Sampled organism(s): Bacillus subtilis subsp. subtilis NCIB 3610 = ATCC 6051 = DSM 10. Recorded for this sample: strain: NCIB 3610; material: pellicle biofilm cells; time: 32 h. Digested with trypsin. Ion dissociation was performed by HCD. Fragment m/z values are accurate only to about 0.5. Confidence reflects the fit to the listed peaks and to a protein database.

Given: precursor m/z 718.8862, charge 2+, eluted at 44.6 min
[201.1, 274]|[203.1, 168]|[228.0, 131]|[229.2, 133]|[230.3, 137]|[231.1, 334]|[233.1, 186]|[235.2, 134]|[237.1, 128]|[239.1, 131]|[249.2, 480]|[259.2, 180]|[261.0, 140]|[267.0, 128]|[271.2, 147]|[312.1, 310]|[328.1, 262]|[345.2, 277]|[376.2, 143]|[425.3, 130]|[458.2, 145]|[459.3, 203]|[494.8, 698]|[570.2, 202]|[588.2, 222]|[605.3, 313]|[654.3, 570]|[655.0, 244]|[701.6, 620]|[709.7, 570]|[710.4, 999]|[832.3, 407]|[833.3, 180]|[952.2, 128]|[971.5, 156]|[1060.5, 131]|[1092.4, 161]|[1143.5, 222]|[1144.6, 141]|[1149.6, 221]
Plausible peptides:
1. EFGDRINFIGIR 0.99
Modified residues: none; Calculated monoisotopic mass: 1435.7572 Da; Error: +0.5 ppm; Intensity explained: 49%; Species: Bacillus subtilis; Observed mass: 1435.758 Da; Order taken from the database: F2-D4, R5-F8, I11-R12
Explained peaks: a2 (249.2), b2-18 (259.2), y2-17 (271.2), y3-17 (328.1), y3 (345.2), y4 (458.2), y8^2+ (494.8), b5-17 (588.2), y5 or b5 (605.3), y11^2+ (654.3), precursor-18^2+ (709.7), y7 or b7 (832.3), y8-17 (971.5), b9 (1092.4), y10-17 (1143.5), y10-17 isotope (1144.6), b10 (1149.6)